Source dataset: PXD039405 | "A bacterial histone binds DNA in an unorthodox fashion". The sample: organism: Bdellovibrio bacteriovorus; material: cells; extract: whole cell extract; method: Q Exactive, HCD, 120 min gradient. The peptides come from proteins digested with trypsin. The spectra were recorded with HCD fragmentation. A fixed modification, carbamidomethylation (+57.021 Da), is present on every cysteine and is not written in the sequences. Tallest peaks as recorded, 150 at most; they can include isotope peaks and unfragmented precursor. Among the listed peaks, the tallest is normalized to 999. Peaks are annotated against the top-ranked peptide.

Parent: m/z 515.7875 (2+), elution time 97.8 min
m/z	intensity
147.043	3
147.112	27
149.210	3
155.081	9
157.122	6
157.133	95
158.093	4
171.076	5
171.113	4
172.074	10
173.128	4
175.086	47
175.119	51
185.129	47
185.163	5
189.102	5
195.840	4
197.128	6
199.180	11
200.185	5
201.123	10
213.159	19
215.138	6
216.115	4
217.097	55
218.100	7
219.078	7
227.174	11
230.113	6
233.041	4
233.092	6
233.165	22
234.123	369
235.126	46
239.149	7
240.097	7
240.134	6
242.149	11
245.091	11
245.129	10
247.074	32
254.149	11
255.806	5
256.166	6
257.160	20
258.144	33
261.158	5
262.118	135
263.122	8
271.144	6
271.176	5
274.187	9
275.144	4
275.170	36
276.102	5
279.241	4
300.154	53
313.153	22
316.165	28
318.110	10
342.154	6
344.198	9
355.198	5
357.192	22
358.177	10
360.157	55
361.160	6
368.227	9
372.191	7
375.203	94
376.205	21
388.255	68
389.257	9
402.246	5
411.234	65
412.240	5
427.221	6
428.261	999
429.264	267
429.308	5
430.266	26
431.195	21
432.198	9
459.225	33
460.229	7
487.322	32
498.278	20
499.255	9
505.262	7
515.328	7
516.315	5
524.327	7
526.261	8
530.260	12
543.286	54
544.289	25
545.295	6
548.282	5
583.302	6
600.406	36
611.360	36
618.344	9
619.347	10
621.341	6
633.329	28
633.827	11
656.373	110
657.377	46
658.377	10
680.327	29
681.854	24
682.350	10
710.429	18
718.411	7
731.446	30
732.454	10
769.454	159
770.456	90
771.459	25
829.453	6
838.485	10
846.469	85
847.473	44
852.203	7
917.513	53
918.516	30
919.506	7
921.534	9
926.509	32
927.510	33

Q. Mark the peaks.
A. PG internal at 155.081, y1-NH3 at 158.093, y1 at 175.119, II-CO internal at 199.180, II internal at 227.174, FI-CO internal at 233.165, a2 at 234.123, a2 isotope at 235.126, b2-NH3 at 245.091, PGV internal at 254.149, y2-NH3 at 257.160, FI internal at 261.158, b2 at 262.118, b2 isotope at 263.122, y2 at 274.187, b3-H2O at 357.192, b3-NH3 at 358.177, b3 at 375.203, b3 isotope at 376.205, y4-NH3 at 411.234, y4-NH3 isotope at 412.240, y4 at 428.261, y4 isotope at 429.264, y4 2nd isotope at 430.266, y5-NH3 at 526.261, y5 at 543.286, y5 isotope at 544.289, y5 2nd isotope at 545.295, y6 at 656.373, y6 isotope at 657.377, y6 2nd isotope at 658.377, y7 at 769.454, y7 isotope at 770.456, y7 2nd isotope at 771.459

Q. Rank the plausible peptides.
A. NFIIDPGVR - 99%

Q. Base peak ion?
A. The peak at m/z 428.261 comes from y4, that is, the last 4 residues (PGVR), charge 1+.

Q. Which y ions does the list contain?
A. y1, y2, y4, y5, y6 and y7.

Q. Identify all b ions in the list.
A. b2 and b3.